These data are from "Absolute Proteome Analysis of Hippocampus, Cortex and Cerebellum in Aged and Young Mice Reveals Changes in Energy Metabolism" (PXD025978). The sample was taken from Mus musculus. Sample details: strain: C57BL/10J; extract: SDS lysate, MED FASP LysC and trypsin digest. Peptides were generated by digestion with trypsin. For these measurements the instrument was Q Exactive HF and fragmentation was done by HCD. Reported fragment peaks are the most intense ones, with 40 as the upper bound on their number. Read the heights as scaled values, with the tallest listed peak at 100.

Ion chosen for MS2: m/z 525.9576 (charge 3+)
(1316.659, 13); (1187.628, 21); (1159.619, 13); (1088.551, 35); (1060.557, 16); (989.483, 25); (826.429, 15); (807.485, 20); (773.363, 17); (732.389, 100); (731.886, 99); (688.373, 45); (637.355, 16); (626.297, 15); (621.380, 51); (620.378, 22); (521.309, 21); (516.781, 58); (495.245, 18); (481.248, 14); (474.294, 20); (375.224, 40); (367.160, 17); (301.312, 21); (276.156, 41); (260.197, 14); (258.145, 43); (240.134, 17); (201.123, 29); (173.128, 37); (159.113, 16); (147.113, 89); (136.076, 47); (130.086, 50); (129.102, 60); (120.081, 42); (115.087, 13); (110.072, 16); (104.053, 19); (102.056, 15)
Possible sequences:
* ISGLREPWYVVEK - 0.99
Precursor mass error: +3.4 ppm
Share of listed intensity explained: 60%
Cleavages seen: 8 of 12
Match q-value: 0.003
Precursor neutral mass: 1574.851 Da
Residues the ladder does not order: L4-W8
Annotation: 102.06 -> immonium E; 129.10 -> y1-H2O; 130.09 -> y1-NH3; 136.08 -> immonium Y; 147.11 -> y1; 173.13 -> a2; 201.12 -> b2; 240.13 -> b3-H2O; 258.15 -> b3; 276.16 -> y2; 375.22 -> y3; 474.29 -> y4; 637.36 -> y5; 688.37 -> y11^2+; 731.89 -> y12^2+; 732.39 -> y12^2+ isotope; 1187.63 -> y9-H2O